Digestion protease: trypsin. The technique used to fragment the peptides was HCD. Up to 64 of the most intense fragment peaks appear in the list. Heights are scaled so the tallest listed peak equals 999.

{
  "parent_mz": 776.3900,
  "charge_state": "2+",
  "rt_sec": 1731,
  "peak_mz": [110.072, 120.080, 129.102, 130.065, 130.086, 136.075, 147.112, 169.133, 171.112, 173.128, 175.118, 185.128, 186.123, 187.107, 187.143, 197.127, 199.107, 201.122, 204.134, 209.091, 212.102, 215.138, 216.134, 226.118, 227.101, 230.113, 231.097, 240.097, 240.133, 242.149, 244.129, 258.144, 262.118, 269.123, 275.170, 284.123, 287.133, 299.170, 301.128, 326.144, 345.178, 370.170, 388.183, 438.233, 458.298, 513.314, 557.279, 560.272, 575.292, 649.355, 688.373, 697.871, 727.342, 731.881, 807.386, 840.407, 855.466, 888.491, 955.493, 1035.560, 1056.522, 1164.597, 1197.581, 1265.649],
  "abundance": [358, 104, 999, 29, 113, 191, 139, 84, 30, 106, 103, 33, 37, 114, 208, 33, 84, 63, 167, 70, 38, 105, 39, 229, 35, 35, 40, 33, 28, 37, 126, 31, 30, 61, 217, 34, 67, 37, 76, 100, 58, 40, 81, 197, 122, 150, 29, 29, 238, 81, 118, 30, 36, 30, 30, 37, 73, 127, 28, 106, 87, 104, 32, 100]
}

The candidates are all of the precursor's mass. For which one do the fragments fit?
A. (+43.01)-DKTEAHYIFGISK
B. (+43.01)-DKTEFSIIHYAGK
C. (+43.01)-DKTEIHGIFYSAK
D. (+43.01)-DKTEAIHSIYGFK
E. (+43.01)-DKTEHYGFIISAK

Option B. In terms of matched b and y ions, the counts are 6 for A, 12 for B, 6 for C, 6 for D and 6 for E.

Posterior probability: 90%
Peak identities:
- 110.072: imm H
- 120.080: imm F
- 129.102: y1-H2O
- 130.086: y1-NH3
- 136.075: imm Y
- 147.112: y1
- 173.128: int. SI-CO
- 186.123: y2-H2O
- 187.107: y2-NH3
- 201.122: int. SI
- 204.134: y2
- 231.097: int. TE
- 258.144: y3-NH3
- 269.123: b2-H2O
- 275.170: y3
- 287.133: b2
- 301.128: int. HY
- 370.170: b3-H2O
- 388.183: b3
- 438.233: y4
- 575.292: y5
- 688.373: y6
- 888.491: y8
- 1035.560: y9
- 1164.597: y10
- 1265.649: y11